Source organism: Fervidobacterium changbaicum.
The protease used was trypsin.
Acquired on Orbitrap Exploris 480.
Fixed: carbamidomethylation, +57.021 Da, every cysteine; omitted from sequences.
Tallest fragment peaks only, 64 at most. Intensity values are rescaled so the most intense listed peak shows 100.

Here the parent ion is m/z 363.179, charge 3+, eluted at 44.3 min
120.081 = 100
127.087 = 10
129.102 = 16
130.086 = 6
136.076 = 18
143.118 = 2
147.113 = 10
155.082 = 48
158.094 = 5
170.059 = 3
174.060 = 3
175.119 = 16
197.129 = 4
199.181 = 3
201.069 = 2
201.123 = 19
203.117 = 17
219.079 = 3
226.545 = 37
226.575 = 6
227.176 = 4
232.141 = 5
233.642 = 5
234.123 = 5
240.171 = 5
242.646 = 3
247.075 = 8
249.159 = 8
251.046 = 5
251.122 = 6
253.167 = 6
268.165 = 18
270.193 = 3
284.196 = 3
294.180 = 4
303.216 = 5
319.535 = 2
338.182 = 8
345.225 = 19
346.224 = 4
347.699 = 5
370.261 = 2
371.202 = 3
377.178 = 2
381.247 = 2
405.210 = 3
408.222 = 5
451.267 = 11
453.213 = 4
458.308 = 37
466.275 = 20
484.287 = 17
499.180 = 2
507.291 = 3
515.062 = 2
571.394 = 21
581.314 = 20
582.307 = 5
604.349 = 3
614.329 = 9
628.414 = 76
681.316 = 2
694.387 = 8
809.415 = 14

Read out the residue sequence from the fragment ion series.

The precursor's neutral mass is 1086.515 Da, given m/z 363.179 and charge 3+.

y series from the C-terminal end, starting value H2O + H+ (19.018):
y1 147.113: +128.095 = K
y2 303.216: +156.103 = R
y3 466.275: +163.059 = Y
y4 581.314: +115.039 = D
y5 694.387: +113.073 = L/I
y6 809.415: +115.028 = D
Delta (MH+ - last y): 278.11 = possibly D + Y, or F + M

So far the sequence reads {278.11}DLDYRK, with masses in place of the unread parts. Each L may be isoleucine.

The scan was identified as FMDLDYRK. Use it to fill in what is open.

FM weighs 278.109, for the gap of 278.11.
Total: 1086.517 Da calculated, 1086.515 Da from the precursor.

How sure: confident
Annotation:
| m/z | ion |
|---|---|
| 120.08 | imm(F) |
| 129.10 | y1-H2O |
| 130.09 | y1-NH3 |
| 136.08 | imm(Y) |
| 147.11 | y1 |
| 233.64 | y3^2 |
| 251.12 | a2 |
| 303.22 | y2 |
| 347.70 | y5^2 |
| 405.21 | y6^2 |
| 466.28 | y3 |
| 581.31 | y4 |
| 694.39 | y5 |
| 809.42 | y6 |